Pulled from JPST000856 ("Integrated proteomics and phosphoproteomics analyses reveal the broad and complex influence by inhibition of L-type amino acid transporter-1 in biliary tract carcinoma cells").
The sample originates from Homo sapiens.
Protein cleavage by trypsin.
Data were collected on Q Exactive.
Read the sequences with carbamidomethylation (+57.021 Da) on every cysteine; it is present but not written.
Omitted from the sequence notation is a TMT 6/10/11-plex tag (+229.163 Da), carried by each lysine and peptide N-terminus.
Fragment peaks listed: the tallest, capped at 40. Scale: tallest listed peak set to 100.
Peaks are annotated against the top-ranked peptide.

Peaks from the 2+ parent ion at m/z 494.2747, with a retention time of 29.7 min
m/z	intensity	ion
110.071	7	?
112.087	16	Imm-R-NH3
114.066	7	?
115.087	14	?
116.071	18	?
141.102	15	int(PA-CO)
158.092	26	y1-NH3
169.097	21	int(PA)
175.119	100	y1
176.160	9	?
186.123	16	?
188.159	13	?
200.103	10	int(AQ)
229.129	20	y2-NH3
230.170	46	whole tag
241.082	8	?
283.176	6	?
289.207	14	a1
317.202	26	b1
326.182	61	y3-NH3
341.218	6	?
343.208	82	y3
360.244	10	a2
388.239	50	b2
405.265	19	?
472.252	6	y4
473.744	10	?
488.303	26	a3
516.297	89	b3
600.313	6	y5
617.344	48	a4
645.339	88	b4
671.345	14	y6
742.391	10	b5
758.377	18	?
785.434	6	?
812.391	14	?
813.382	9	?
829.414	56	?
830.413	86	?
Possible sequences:
1. SAQEPAR (99%)
Mods: only the fixed ones
Elemental formula: C38[13C]4H71N12[15N]O14
Calculated monoisotopic mass: 986.5348 Da
Precursor mass error: +0.0 ppm
Bond coverage: 6 of 6
From protein: DnaJ homolog subfamily B member 1 (DNAJB1, P25685)
Location: 151-157
Neutral mass: 986.535 Da
Stretches of unproven order: none